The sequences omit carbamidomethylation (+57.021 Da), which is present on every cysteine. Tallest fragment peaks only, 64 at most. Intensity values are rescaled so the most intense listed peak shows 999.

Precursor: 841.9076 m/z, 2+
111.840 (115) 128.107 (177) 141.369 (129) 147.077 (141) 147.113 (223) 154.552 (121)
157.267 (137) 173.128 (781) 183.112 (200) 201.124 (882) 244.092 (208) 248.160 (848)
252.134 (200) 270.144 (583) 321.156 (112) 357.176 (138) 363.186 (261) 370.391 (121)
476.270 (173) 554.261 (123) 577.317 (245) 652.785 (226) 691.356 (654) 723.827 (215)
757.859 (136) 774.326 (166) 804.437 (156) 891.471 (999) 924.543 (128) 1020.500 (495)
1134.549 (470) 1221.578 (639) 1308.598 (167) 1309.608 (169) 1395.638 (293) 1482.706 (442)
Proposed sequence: VTSSSSNESLNTLDTK
Confidence: very strong, 99%
Modified residues: none; Backbone bonds with an ion: 12 of 15; From protein: Enhancer of mRNA-decapping protein 4 C-terminal domain-containing protein (DDB_G0288241, Q54J96); Position in protein: 804-819; Protein's organism: Dictyostelium discoideum; Stretches of unproven order: V1-T2, N7-E8
Peak annotations:
ion	m/z
y8	891.471
b2	201.124
y2	248.160
a2	173.128
y6	691.356
y11	1221.578
b3-H2O	270.144
y10	1134.549
y14	1482.706
y13	1395.638
y3	363.186
y5	577.317
y1	147.113
int. NE	244.092
b2-H2O	183.112
y4	476.270
b8-H2O	774.326
y7	804.437
b4-H2O	357.176

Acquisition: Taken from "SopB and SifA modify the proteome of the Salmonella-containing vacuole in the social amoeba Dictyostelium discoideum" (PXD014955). The study covers Dictyostelium discoideum and Salmonella enterica subsp. enterica serovar Typhimurium str. 14028S. Experimental condition: fraction: gel slice 2. Protein digestion was performed with trypsin. Mass spectrometer: Q Exactive. Fragmentation method: HCD.